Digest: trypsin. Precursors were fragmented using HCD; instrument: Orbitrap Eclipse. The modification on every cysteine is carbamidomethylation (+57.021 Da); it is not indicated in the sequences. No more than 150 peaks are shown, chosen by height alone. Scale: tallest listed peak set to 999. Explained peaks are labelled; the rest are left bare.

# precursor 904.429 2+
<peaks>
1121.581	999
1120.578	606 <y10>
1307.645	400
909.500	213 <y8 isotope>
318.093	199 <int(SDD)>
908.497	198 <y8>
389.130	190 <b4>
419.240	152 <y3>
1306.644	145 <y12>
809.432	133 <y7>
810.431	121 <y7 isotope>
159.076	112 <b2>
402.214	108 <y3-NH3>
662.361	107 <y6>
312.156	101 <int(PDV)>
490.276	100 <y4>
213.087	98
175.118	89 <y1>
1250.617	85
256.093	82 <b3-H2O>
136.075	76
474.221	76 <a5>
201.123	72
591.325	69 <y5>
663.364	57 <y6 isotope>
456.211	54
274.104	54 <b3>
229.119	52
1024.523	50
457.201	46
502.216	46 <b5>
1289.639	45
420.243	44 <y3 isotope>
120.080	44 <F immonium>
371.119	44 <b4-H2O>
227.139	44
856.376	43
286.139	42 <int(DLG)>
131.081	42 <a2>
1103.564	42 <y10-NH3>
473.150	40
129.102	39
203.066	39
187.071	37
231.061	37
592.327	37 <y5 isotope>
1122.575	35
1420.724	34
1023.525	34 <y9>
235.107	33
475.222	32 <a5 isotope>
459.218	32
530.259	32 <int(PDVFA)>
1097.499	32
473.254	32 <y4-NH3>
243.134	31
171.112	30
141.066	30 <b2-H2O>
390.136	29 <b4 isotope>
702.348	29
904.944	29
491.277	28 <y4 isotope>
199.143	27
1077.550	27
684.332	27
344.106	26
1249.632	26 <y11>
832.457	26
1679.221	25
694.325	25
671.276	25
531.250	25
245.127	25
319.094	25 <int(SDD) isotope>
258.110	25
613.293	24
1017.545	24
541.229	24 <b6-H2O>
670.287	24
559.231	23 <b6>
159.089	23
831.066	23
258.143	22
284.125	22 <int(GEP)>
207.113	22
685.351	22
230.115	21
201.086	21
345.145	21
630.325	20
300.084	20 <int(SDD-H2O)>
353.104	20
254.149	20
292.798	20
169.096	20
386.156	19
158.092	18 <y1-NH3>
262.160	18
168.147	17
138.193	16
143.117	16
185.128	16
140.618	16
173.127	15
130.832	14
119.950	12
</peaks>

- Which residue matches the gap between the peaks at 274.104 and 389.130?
  A gap of 115.026 fits aspartate (D), residue mass 115.027.

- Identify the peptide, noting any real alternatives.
  ASDDLGEPDVFATAPFR
Match confidence: near certain
Lower-ranked matches: none close